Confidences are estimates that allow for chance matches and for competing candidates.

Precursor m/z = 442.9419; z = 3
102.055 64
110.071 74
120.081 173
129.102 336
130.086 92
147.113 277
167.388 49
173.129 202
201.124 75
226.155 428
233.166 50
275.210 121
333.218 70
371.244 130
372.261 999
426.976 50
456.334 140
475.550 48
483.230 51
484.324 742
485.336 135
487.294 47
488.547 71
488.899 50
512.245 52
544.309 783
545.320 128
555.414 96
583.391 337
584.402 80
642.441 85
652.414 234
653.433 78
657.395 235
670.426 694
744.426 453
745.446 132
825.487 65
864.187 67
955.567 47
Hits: {"LRTIVSIGDPKK": "99%"}
PTMs: none | Explained intensity: 78% | Backbone bonds with an ion: 9 of 11 | From protein: Serine/threonine-protein kinase PAK 2 (PAK2, Q13177) | Residues: 236-247 | Species: Homo sapiens | Order taken from the database: L1-T3
Peak identities:
102.055 64 ?
110.071 74 ?
120.081 173 ?
129.102 336 y1-H2O
130.086 92 y1-NH3
147.113 277 y1
167.388 49 ?
173.129 202 internal SI-CO
201.124 75 internal SI
226.155 428 internal PK
233.166 50 ?
275.210 121 y2
333.218 70 ?
371.244 130 b3
372.261 999 y3
426.976 50 ?
456.334 140 ?
475.550 48 ?
483.230 51 ?
484.324 742 b4
485.336 135 ?
487.294 47 y4
488.547 71 ?
488.899 50 ?
512.245 52 ?
544.309 783 y5
545.320 128 ?
555.414 96 ?
583.391 337 b5
584.402 80 ?
642.441 85 ?
652.414 234 b6-H2O
653.433 78 ?
657.395 235 y6
670.426 694 b6
744.426 453 y7
745.446 132 ?
825.487 65 y8-H2O
864.187 67 ?
955.567 47 b9

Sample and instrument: The analysed material came from Homo sapiens. Proteolysis was carried out with trypsin. Fragmentation was carried out by HCD.